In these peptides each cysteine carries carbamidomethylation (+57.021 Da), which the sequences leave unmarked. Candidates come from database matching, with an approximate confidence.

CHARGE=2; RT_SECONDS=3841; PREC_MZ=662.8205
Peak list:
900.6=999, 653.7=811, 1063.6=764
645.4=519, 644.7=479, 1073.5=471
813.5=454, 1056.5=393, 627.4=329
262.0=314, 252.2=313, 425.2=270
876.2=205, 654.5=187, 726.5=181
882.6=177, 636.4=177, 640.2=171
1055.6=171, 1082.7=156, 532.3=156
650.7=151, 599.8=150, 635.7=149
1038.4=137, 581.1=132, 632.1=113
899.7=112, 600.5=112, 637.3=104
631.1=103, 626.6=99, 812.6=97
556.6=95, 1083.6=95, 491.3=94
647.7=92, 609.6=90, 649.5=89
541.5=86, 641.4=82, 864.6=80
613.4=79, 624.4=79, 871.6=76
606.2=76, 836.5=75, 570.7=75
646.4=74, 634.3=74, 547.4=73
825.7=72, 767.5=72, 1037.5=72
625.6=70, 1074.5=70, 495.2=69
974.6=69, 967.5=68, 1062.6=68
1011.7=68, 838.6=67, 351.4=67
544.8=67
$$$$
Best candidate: FNYSSVM[Oxidation]EVPK[Label:13C(6)15N(2)]
Estimated probability: 0.99
Mods: oxidation on M7 and a heavy SILAC label on K11 | Formula: C53[13C]6H89N11[15N]2O19S | Calculated monoisotopic mass: 1323.6260 Da | Intensity explained: 49% | Organism: Staphylococcus aureus
Peak identities:
- 252.2: y2
- 351.4: y3
- 627.4: y5
- 726.5: y6
- 813.5: y7
- 900.6: y8
- 1063.6: y9
- 532.3: y9^2
- 262.0: b2
- 425.2: b3
- 974.6: b8
- 1073.5: b9
- 882.6: y8-18
- 495.2: b4-17
- 1055.6: b9-18
- 653.7: parent-18^2
- 1074.5: b9 iso1

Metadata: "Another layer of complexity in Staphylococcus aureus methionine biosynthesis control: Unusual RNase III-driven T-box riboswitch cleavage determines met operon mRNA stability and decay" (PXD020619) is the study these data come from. Taxonomy: Staphylococcus aureus subsp. aureus str. Newman. The sample was digested using trypsin. The technique used to fragment the peptides was CID. MS2 resolution: low (0.5 m/z tolerance).